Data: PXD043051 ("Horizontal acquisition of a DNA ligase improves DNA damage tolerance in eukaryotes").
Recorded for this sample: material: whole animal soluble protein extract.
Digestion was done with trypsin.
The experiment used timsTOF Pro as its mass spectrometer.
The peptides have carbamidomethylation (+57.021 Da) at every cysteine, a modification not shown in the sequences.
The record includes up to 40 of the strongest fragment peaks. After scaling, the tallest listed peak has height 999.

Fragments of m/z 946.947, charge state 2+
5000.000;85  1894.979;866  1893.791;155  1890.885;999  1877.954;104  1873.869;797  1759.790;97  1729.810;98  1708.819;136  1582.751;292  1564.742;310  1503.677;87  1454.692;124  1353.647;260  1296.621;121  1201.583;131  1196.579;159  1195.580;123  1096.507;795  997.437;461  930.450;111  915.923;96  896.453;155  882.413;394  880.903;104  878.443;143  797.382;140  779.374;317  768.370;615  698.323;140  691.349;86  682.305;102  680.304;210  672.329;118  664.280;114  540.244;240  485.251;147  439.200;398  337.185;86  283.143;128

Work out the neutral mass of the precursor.
1891.879 Da, i.e. (m/z − 1.00728) × 2.

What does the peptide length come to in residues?
The peptide is 16 residues long.

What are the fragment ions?
a2 = 283.143, b3 = 439.200, y3 = 485.251, b4 = 540.244, b6-H2O = 680.304, b6 = 698.323, y6 = 768.370, b7-H2O = 779.374, b7 = 797.382, b8-H2O = 878.443, y7 = 882.413, b8 = 896.453, y8 = 997.437, y9 = 1096.507, y10 = 1195.580, y10 iso1 = 1196.579, y11 = 1296.621, y12 = 1353.647, y13 = 1454.692, y14-H2O = 1564.742, y14 = 1582.751, y15 = 1729.810

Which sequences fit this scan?
YFQTGTVVDNPADFYR (confidence 0.99)